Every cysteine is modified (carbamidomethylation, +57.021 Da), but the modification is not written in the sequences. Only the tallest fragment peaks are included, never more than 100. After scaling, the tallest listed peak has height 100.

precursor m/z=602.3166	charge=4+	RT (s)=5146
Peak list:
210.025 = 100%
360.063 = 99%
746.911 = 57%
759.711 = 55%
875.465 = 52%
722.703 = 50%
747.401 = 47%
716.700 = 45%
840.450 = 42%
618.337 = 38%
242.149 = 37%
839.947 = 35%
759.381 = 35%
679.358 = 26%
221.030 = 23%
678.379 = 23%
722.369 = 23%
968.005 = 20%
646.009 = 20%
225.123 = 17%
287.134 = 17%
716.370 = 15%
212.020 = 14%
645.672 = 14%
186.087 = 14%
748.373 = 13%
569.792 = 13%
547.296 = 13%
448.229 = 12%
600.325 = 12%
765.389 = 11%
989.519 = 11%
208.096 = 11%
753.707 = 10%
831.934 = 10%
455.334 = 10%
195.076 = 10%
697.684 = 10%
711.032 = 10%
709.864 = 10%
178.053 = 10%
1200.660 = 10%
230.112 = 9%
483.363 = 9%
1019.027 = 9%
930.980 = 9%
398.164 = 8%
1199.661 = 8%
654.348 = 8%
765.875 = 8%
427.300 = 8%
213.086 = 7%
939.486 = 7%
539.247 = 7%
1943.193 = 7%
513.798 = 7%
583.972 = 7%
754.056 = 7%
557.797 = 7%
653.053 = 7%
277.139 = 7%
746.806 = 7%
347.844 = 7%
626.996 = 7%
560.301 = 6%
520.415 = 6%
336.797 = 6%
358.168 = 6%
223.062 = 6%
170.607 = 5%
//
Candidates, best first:
  LQETGQAWHRPINKEAVSRW (99%)
Modified residues: none
Calculated mass: 2405.2353 Da
Share of listed intensity explained: 44%
Bonds covered: 14 of 19
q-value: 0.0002
Order taken from the database: L1-Q2, P11-I12, K14-E15, S18-W20
Fragment annotation: 448.229 -> y3 | 547.296 -> y4 | 618.337 -> y5 | 875.465 -> y7 | 989.519 -> y8 | 1199.661 -> y10 | 600.325 -> y10++ | 678.379 -> y11++ | 746.911 -> y12++ | 839.947 -> y13++ | 560.301 -> y13+++ | 583.972 -> y14+++ | 939.486 -> y15++ | 968.005 -> y16++ | 645.672 -> y16+++ | 679.358 -> y17+++ | 722.369 -> y18+++ | 242.149 -> b2 | 930.980 -> y15-NH3++ | 225.123 -> b2-NH3 | 287.134 -> int TGQ | 358.168 -> int TGQA | 646.009 -> y16+++ M+1 | 722.703 -> y18+++ M+1 | 840.450 -> y13++ M+1 | 1200.660 -> y10 M+1

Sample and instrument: Organisms in this study: Leishmania tarentolae and Trypanosoma cruzi cruzi. The protease used was trypsin. Measured on Q Exactive.